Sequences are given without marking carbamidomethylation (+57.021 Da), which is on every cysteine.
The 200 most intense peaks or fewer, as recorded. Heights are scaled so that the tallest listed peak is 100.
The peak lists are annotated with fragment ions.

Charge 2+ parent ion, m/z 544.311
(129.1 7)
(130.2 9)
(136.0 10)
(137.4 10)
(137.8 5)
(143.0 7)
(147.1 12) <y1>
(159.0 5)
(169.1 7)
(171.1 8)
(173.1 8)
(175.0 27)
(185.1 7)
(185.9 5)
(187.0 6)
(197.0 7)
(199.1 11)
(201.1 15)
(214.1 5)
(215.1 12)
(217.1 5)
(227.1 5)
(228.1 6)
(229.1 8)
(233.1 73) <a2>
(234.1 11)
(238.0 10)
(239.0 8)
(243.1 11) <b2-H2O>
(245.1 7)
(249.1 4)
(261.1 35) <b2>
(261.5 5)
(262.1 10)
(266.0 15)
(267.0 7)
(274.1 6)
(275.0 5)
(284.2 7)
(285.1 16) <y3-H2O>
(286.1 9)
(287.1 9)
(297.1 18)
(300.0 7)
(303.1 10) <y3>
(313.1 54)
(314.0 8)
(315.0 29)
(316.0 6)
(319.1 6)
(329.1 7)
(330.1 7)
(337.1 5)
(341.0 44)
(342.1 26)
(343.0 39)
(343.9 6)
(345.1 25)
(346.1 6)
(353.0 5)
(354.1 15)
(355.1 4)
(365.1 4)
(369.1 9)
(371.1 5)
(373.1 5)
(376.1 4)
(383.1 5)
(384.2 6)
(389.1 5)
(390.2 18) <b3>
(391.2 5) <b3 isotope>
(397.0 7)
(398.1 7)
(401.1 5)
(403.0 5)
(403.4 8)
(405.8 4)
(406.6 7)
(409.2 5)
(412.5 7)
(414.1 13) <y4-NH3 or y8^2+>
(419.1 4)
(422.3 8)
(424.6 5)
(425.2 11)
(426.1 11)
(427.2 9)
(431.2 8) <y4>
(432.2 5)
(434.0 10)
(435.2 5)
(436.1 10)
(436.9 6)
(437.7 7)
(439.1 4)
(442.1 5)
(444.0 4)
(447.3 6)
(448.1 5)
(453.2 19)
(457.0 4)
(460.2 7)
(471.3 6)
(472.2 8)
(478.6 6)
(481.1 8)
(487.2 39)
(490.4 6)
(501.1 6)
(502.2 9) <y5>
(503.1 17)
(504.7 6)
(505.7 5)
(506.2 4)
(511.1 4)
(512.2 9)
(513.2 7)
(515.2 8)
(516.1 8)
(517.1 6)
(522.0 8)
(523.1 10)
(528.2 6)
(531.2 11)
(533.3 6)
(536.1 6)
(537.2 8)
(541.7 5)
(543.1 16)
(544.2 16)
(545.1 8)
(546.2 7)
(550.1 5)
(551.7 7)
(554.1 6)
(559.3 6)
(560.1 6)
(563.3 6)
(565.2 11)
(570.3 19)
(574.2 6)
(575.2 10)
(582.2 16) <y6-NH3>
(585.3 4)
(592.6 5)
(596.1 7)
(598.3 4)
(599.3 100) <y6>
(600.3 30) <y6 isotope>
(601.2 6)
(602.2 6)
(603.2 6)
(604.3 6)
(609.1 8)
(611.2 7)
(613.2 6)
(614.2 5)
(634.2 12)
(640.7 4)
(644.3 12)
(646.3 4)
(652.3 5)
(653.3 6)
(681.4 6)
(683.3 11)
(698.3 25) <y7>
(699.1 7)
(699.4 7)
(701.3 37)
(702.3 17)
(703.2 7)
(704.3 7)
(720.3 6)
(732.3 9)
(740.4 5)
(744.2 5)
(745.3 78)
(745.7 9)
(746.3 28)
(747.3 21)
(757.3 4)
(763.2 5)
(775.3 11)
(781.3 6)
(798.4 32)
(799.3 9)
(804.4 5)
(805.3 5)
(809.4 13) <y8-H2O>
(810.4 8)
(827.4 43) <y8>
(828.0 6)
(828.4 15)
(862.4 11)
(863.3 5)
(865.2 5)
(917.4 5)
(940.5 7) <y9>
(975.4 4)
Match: FLEVPAQGVK (high, 99%)
Elemental formula: C51H82N12O14 | Calculated monoisotopic mass: 1086.6073 Da | Intensity explained: 21% | Neutral mass: 1086.607 Da | Stretches of unproven order: G8-V9

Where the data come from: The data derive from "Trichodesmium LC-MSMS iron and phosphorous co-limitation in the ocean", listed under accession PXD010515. Sampled organism(s): Trichodesmium erythraeum IMS101. The sample: strain: IMS101. Enzyme used for proteolysis: trypsin. For these measurements the instrument was Orbitrap Fusion. Fragments were measured at unit resolution, so match them within 0.5 m/z.